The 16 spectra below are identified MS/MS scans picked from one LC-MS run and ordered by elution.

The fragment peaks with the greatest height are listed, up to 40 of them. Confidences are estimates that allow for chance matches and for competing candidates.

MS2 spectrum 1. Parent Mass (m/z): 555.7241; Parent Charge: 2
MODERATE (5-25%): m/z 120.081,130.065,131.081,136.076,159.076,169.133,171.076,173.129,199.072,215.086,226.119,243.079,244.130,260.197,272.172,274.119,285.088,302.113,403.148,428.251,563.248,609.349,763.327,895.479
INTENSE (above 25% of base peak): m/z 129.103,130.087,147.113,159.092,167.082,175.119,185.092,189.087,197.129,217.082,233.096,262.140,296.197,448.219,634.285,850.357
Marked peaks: 147.113 y1 +K, 262.140 y2 +D, 448.219 y3 +W, 563.248 y4 +D, 634.285 y5 +A, 763.327 y6 +E, 850.357 y7 +S, 129.103 y1-H2O, 130.087 y1-NH3, 244.130 y2-H2O, 243.079 b2-H2O, 233.096 a2, 403.148 internal-SEAD, 159.092 Imm-W
Interpretation: EMSEADWDK (confident, 99%)
Elemental formula: C46H67N11O19S
Protein: Probable short chain dehydrogenase (PMI3202, B4F158)
Order taken from the database: E1-M2

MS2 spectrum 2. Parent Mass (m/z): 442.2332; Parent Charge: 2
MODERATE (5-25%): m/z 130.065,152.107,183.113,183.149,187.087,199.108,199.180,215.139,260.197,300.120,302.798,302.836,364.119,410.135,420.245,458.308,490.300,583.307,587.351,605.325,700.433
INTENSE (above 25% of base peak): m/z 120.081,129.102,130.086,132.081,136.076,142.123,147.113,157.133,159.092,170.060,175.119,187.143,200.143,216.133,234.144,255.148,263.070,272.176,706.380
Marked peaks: 147.113 y1 +K, 260.197 y2 +I, 215.139 b2 +LT, 129.102 y1-H2O, 130.086 y1-NH3, 490.300 y4-CH4SO, 605.325 y5-CH4SO, 706.380 y6-CH4SO, 187.143 a2, 120.081 Imm-F
Interpretation: LTDM[Oxidation]FIK (probable, 95%)
Elemental formula: C40H66N8O12S
Protein: Ribosome-recycling factor (frr, B4F2D0)
Order taken from the database: L1-T2, D3-F5

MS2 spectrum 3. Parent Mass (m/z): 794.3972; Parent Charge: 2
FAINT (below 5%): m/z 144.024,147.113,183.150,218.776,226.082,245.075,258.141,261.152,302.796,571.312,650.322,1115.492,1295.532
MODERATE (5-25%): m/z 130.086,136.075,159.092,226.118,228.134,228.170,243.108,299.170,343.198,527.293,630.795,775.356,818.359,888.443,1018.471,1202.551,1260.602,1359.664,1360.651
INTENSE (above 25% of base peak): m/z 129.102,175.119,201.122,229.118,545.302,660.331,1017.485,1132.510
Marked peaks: 175.119 y1 +R, 545.302 y4 +QIE, 660.331 y5 +D, 775.356 y6 +D, 888.443 y7 +I, 1017.485 y8 +E, 1132.510 y9 +D, 1260.602 y10 +K, 1359.664 y11 +V, 229.118 b2 +VE, 571.312 b5 +VKD, 527.293 y4-H2O, 1115.492 y9-NH3, 201.122 a2, 228.170 internal-VK, 245.075 internal-DE, 343.198 internal-VKD
Interpretation: VEVKDEIDDQIER (confident, 99%)
Elemental formula: C66H110N18O27
Protein: O-antigen chain length determinant (wzz, B4F1Q0)
Order taken from the database: V1-E2, Q10-E12

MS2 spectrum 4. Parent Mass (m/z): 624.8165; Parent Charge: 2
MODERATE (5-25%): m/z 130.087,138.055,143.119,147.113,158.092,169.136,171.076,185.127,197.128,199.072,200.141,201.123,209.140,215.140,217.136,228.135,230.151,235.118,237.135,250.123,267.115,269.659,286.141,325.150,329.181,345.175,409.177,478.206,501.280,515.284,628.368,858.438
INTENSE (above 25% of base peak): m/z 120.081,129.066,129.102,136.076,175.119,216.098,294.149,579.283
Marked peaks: 147.113 y1 +K, 294.149 y2 +M[Oxidation], 409.177 y3 +D, 579.283 y5 +GL, 216.098 b2 +TN, 329.181 b3 +L, 129.102 y1-H2O, 130.087 y1-NH3, 230.151 y2-CH4SO, 345.175 y3-CH4SO, 515.284 y5-CH4SO, 628.368 y6-CH4SO, 199.072 b2-NH3, 286.141 internal-GLD
Interpretation: TNLNNLGLDM[Oxidation]K (confident, 99%)
Elemental formula: C51H89N15O19S
Protein: Endoribonuclease (PMI2833, B4EZ73)
Order taken from the database: T1-N2, N4-L6, G7-L8

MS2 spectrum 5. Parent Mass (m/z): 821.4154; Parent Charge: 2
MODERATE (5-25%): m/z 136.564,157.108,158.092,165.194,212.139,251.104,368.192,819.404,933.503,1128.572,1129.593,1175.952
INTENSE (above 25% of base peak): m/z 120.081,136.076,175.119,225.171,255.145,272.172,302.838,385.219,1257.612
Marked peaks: 175.119 y1 +R, 272.172 y2 +P, 1128.572 y10, 1257.612 y11 +E, 385.219 b3 +RID, 819.404 b7, 157.108 y1-H2O, 158.092 y1-NH3, 255.145 y2-NH3, 368.192 b3-NH3, 251.104 internal-YS, 120.081 Imm-F, 136.076 Imm-Y
Interpretation: RIDEFSATYSVTPR (probable, 90%)
Elemental formula: C72H112N20O24
Protein: DNA-binding protein (PMI0154, B4EU92)
Order taken from the database: R1-D3, F5-A7, T8-T12

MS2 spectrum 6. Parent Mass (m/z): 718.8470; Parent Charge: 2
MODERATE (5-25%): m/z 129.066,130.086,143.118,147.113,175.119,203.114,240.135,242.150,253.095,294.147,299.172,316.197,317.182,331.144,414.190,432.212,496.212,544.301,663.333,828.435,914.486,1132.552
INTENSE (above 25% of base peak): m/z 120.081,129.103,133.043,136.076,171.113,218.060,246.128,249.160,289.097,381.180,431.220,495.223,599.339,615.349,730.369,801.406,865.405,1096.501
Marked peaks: 147.113 y1 +K, 294.147 y2 +M[Oxidation], 381.180 y3 +S, 495.223 y4 +N, 865.405 y8, 171.113 b2 +LG, 242.150 b3 +A, 299.172 b4 +G, 129.103 y1-H2O, 130.086 y1-NH3, 317.182 y3-CH4SO, 615.349 y6-CH4SO, 730.369 y7-CH4SO, 801.406 y8-CH4SO, 143.118 a2, 289.097 internal-AGC[Carbamidomethyl], 331.144 internal-GC[Carbamidomethyl]L, 133.043 Imm-C(cam)
Interpretation: LGAGC[Carbamidomethyl]LADAINSM[Oxidation]K (confident, 99%)
Elemental formula: C58H101N17O21S2
Protein: Probable alcohol dehydrogenase (PMI0657, B4ESZ6)
Order taken from the database: L1-G2, C5-L6, A7-I10

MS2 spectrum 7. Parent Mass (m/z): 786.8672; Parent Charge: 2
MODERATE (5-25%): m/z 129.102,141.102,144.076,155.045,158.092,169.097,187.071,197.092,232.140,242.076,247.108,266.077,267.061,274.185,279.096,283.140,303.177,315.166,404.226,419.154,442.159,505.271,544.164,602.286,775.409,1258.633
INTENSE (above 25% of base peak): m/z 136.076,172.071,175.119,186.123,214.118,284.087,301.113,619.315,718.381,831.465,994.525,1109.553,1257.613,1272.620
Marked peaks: 175.119 y1 +R, 232.140 y2 +G, 303.177 y3 +A, 404.226 y4 +T, 505.271 y5 +T, 619.315 y6 +N, 718.381 y7 +V, 831.465 y8 +I, 994.525 y9 +Y, 1109.553 y10 +D, 1272.620 y11 +Y, 172.071 b2 +NG, 301.113 b3 +E, 158.092 y1-NH3, 602.286 y6-NH3, 155.045 b2-NH3, 284.087 b3-NH3, 144.076 a2, 186.123 internal-VN-CO, 187.071 internal-GE, 214.118 internal-VN, 279.096 internal-YD, 315.166 internal-VNT, 442.159 internal-YDY, 136.076 Imm-Y
Interpretation: NGEYDYIVNTTAGR (confident, 99%)
Elemental formula: C67H101N19O25
Protein: Carbamoyl phosphate synthase large chain (carB, B4F2U1)
Order taken from the database: N1-G2

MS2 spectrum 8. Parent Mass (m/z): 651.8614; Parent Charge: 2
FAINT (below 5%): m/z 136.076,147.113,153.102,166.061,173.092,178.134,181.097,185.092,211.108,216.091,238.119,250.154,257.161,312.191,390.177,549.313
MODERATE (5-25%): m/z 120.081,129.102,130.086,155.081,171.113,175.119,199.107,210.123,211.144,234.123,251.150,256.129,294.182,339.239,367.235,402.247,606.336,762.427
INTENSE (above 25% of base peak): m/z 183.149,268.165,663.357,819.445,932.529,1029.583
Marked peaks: 175.119 y1 +R, 402.247 y4 +GAV, 549.313 y5 +F, 606.336 y6 +G, 663.357 y7 +G, 762.427 y8 +V, 819.445 y9 +G, 932.529 y10 +L, 1029.583 y11 +P, 173.092 b2 +AT, 257.161 y2-NH3, 155.081 b2-H2O, 256.129 b3-H2O, 171.113 internal-LG, 181.097 internal-TP-H2O, 183.149 internal-PL-CO, 199.107 internal-TP, 211.144 internal-PL, 268.165 internal-PLG, 294.182 internal-TPL-H2O, 312.191 internal-TPL, 367.235 internal-PLGV, 120.081 Imm-F
Interpretation: ATTPLGVGGFGAVR (confident, 99%)
Elemental formula: C58H95N17O17
Protein: 3-oxoacyl-[acyl-carrier-protein] synthase 2 (fabF, B4ETD1)
Order taken from the database: A1-T2, G11-V13

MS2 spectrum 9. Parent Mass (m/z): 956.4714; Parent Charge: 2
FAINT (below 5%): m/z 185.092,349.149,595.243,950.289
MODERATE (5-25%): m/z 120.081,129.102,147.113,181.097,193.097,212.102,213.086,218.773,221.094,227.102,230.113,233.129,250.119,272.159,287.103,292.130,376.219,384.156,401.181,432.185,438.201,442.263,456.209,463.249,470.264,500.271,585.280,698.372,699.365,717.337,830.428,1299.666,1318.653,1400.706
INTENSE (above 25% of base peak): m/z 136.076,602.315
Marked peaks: 147.113 y1 +K, 376.219 y3 +TQ, 602.315 y5 +PE, 717.337 y6 +D, 830.428 y7 +L, 1299.666 y12, 1400.706 y13 +T, 221.094 b2 +YG, 384.156 b3 +Y, 129.102 y1-H2O, 585.280 y5-NH3, 463.249 y8-H2O²⁺, 595.243 b5-H2O, 193.097 a2, 185.092 internal-DP-CO, 212.102 internal-QT-H2O, 213.086 internal-DP, 227.102 internal-PE, 230.113 internal-QT, 272.159 internal-TGI, 292.130 internal-YQ, 349.149 internal-GYQ, 456.209 internal-PETQ, 470.264 internal-PTTGI, 136.076 Imm-Y
Interpretation: YGYQTPTTGILDPETQK (confident, 99%)
Elemental formula: C85H130N20O30
Protein: N-acetylmuramoyl-L-alanine amidase (PMI1600, B4EYB4)
Order taken from the database: Y1-G2, P6-I10, P13-E14, T15-Q16

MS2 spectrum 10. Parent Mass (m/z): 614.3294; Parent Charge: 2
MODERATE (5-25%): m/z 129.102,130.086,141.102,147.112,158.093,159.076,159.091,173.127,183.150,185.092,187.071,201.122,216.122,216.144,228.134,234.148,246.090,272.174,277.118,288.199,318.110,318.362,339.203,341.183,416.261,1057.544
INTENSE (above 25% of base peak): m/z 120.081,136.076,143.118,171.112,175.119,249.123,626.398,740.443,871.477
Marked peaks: 175.119 y1 +R, 288.199 y2 +L, 416.261 y3 +Q, 626.398 y5 +PL, 740.443 y6 +N, 871.477 y7 +M, 1057.544 y9 +GE, 171.112 b2 +GL, 228.134 b3 +G, 158.093 y1-NH3, 143.118 a2, 159.076 internal-GE-CO, 187.071 internal-GE, 246.090 internal-MN, 318.110 internal-GEM, 339.203 internal-PLQ
Interpretation: GLGEMNPLQLR (confident, 99%)
Elemental formula: C52H90N16O16S
Protein: DNA topoisomerase 4 subunit B (parE, B4F2J3)
Order taken from the database: G1-L2, P7-L8

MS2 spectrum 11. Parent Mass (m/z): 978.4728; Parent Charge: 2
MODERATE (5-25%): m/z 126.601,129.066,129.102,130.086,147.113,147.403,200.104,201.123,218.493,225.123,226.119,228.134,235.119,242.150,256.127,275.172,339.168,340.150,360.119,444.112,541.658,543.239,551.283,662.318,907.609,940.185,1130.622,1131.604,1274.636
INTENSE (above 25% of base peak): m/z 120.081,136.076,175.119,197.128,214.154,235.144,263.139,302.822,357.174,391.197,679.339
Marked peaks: 147.113 y1 +K, 275.172 y2 +Q, 551.283 y4 +FE, 679.339 y5 +Q, 263.139 b2 +YV, 391.197 b3 +Q, 129.102 y1-H2O, 130.086 y1-NH3, 662.318 y5-NH3, 235.144 a2, 201.123 internal-LS, 214.154 internal-QI-CO, 228.134 internal-VQ, 242.150 internal-QI, 120.081 Imm-F, 136.076 Imm-Y
Interpretation: YVQIDPDM[Oxidation]LSVQFEQK (probable, 90%)
Elemental formula: C87H134N20O29S
Protein: Cell division topological specificity factor (minE, B4EVV5)
Order taken from the database: Y1-V2, I4-V11, F13-E14

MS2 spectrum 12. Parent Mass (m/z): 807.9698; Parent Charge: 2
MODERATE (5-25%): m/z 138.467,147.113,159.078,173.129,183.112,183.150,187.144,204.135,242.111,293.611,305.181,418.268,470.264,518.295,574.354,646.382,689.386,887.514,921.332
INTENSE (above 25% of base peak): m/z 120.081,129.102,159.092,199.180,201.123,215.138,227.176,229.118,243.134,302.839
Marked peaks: 147.113 y1 +K, 204.135 y2 +G, 305.181 y3 +T, 418.268 y4 +L, 574.354 y6 +GV, 689.386 y7 +D, 887.514 y9 +VV, 227.176 b2 +LI, 129.102 y1-H2O, 199.180 a2
Interpretation: LIGTTLEVVDGVLTGK (confident, 99%)
Elemental formula: C72H127N17O24
Protein: Phosphotransferase/phosphoserine phosphatase (PMI2382, B4EW70)
Order taken from the database: G3-E7, G11-V12

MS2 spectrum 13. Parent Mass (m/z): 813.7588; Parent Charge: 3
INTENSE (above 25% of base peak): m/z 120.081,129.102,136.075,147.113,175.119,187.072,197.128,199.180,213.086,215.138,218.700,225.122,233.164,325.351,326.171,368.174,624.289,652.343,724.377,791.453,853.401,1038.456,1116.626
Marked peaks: 147.113 y1 +K, 197.128 y3²⁺ +FV, 791.453 y7, 1116.626 y10 +PDI, 368.174 b3 +VMH, 624.289 b6 +AGQ, 1038.456 b10, 129.102 y1-H2O, 326.171 internal-PDI, 120.081 Imm-F
Interpretation: VMHAGQVEGELTAPDIIIDGFVK (probable, 90%)
Elemental formula: C109H175N27O34S
Protein: Membrane protein (Ccm1 protein) (ccm, B4F0H9)
Order taken from the database: V1-H3, A4-Q6, V7-E10, L11-A13, P14-I16, I17-G20, F21-V22

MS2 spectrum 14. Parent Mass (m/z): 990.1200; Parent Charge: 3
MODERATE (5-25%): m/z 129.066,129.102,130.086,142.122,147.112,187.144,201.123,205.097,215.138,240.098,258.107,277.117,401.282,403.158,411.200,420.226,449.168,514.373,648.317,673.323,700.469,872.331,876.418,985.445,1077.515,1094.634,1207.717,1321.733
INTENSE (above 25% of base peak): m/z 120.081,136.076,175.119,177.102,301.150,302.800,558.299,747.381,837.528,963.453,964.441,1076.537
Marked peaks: 147.112 y1 +K, 420.226 y3 +C[Carbamidomethyl]I, 648.317 y5 +NN, 747.381 y6 +V, 876.418 y7 +E, 963.453 y8 +S, 1076.537 y9 +L, 205.097 b2 +GF, 985.445 b9, 129.102 y1-H2O, 130.086 y1-NH3, 177.102 a2, 120.081 Imm-F
Interpretation: GFTQDDAHIFC[Carbamidomethyl]TEEQILSEVNNC[Carbamidomethyl]IK (probable, 90%)
Elemental formula: C126H194N34O45S2
Protein: Threonine--tRNA ligase (thrS, B4ETK6)
Order taken from the database: G1-F2, T3-I9, F10-I16, C23-I24

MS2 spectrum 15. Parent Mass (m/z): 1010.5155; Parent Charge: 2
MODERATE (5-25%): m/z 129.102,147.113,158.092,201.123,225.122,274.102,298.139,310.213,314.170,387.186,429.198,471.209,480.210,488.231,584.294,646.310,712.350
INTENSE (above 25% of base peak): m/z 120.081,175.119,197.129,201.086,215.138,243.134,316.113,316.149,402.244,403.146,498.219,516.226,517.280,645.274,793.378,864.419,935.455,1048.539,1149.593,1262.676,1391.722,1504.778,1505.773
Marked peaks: 175.119 y1 +R, 402.244 y3 +QV, 517.280 y4 +D, 646.310 y5 +E, 793.378 y6 +F, 864.419 y7 +A, 935.455 y8 +A, 1048.539 y9 +L, 1149.593 y10 +T, 1262.676 y11 +L, 1391.722 y12 +E, 1504.778 y13 +I, 201.123 b2 +LS, 316.149 b3 +D, 387.186 b4 +A, 516.226 b5 +E, 158.092 y1-NH3, 298.139 b3-H2O, 498.219 b5-H2O, 488.231 a5, 197.129 internal-LT-H2O, 201.086 internal-AE, 215.138 internal-LT, 225.122 internal-EI-H2O, 243.134 internal-EI, 274.102 internal-SDA, 314.170 internal-AEI, 316.113 internal-DAE, 403.146 internal-SDAE, 429.198 internal-DAEI, 120.081 Imm-F, 1505.773 y13+i
Interpretation: LSDAEIELTLAAFEDQVR (confident, 99%)
Elemental formula: C88H142N22O32
Protein: Peptidyl-prolyl cis-trans isomerase (fkpA, B4EYW5)
Order taken from the database: L1-S2, Q16-V17

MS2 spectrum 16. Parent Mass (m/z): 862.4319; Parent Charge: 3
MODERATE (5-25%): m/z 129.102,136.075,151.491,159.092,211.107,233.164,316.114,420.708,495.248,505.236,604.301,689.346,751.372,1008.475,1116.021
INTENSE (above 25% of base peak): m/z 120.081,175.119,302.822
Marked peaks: 175.119 y1 +R, 505.236 y4 +TND, 604.301 y5 +V, 751.372 y6 +F, 1008.475 y8 +EQ, 689.346 b6, 233.164 a2, 316.114 internal-GEE, 120.081 Imm-F, 136.075 Imm-Y
Interpretation: FLGEELPYSVTVEIEQFVTNDR (probable, 90%)
Elemental formula: C117H177N27O39
Protein: GTPase Era (era, B4F046)
Order taken from the database: F1-L6, P7-I14, E15-Q16, T19-D21

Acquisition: The study's record names Candida albicans and Proteus mirabilis HI4320. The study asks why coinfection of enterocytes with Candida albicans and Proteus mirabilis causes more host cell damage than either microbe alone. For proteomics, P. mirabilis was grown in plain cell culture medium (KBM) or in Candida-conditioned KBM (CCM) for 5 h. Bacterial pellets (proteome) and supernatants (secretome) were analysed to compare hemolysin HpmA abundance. Sample details: strain: HI4320; medium: KBM cell culture medium; treatment: none (unconditioned medium); time: 5 h. The protease here was trypsin. The experiment used Q Exactive HF as its mass spectrometer.